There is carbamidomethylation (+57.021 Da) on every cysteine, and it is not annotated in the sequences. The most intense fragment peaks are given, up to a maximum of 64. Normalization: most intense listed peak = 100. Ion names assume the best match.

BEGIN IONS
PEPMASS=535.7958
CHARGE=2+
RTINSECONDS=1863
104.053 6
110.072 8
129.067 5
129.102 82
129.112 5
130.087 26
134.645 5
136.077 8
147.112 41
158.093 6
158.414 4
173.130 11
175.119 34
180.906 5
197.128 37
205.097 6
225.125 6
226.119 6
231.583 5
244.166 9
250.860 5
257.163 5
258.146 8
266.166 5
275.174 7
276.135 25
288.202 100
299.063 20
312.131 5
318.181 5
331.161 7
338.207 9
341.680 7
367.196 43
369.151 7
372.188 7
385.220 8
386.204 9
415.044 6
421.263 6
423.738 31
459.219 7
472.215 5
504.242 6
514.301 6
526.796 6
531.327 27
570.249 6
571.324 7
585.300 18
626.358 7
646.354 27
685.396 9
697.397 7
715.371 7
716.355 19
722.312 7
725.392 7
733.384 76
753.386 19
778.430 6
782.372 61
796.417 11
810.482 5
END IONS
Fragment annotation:
147.112	y1 +K
275.174	y2 +Q
531.327	y4 +KQ
266.166	y4++
646.354	y5 +D
733.384	y6 +S
367.196	y6++
423.738	y7++ +L
225.125	b2 +[Gln->pyro-Glu]-QL
338.207	b3 +L
796.417	b7
129.102	y1-H2O
130.087	y1-NH3
257.163	y2-H2O
258.146	y2-NH3
385.220	y3-H2O
386.204	y3-NH3
514.301	y4-NH3
715.371	y6-H2O
716.355	y6-NH3
197.128	a2
526.796	p-H2O++
331.161	int. SDK
372.188	int. DKQ
459.219	int. SDKQ
Candidate sequences:
* [Gln->pyro-Glu]-QLLSDKQQK, 99%
Formula: C46H79N13O16; Calculated mass: 1069.5768 Da; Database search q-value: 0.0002; Measured neutral mass: 1069.577 Da; Order taken from the database: Q1-L2, K6-Q7

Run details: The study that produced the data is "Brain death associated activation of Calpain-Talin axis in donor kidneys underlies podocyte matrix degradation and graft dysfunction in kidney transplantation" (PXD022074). The analysed material came from Homo sapiens. Sample details: run type: fraction series; material: kidney cortex biopsy, pooled; fraction: gel slice 05. enzyme=trypsin. Instrument | Q Exactive HF.